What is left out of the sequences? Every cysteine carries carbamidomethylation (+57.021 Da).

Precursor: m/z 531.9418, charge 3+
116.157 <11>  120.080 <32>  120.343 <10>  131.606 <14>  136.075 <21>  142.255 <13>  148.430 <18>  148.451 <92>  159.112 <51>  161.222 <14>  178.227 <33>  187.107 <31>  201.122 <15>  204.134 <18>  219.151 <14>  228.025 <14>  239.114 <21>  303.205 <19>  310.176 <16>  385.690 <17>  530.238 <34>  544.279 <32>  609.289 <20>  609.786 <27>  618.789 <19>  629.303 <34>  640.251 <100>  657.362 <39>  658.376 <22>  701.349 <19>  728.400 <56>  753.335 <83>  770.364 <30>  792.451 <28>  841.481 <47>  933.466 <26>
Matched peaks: 120.08 F immonium; 136.08 Y immonium; 310.18 y2; 544.28 y4; 640.25 b5; 657.36 y5; 728.40 y6; 753.34 b6; 841.48 y7
Suggested sequence: HCLDNILALSFYK [high]
Elemental formula: C73H112N18O20S
Error: +0.9 ppm
Bonds covered: 6 of 12

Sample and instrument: Enzyme used for proteolysis: trypsin. Spectra were recorded on Orbitrap Fusion Lumos using HCD fragmentation.